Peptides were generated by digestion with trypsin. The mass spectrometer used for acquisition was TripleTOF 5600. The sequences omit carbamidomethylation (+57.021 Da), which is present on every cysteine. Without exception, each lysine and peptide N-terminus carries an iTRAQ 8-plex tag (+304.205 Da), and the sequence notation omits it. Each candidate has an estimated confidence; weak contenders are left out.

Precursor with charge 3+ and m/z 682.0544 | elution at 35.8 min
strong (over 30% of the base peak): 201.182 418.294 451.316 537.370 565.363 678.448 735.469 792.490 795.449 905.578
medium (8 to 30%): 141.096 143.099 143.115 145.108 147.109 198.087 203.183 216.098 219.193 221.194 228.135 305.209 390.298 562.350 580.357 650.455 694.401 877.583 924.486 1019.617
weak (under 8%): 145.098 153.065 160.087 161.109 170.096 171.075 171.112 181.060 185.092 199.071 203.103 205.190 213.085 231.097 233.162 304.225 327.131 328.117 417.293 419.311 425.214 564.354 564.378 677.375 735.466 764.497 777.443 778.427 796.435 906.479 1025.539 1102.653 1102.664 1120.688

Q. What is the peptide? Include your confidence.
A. LFIGGLNTETNEK (prob. 99%)

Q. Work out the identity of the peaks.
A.
171.112 → int. IG
198.087 → int. NT-H2O
203.103 → int. TE-CO
213.085 → int. TE-H2O
216.098 → int. NT
228.135 → int. LN
231.097 → int. TE
305.209 → whole tag
390.298 → a1
418.294 → b1
451.316 → y1
537.370 → a2
562.350 → y2-H2O
565.363 → b2
580.357 → y2
650.455 → a3
677.375 → y3-NH3
678.448 → b3
694.401 → y3
735.469 → b4
764.497 → a5
777.443 → y4-H2O
778.427 → y4-NH3
792.490 → b5
795.449 → y4
877.583 → a6
905.578 → b6
906.479 → y5-H2O
924.486 → y5
1019.617 → b7
1025.539 → y6
1102.653 → b8-H2O

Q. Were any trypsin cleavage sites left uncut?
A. No, none.

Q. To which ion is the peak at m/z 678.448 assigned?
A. m/z 678.448, ion b3, the first 3 residues (LFI), charge 1+.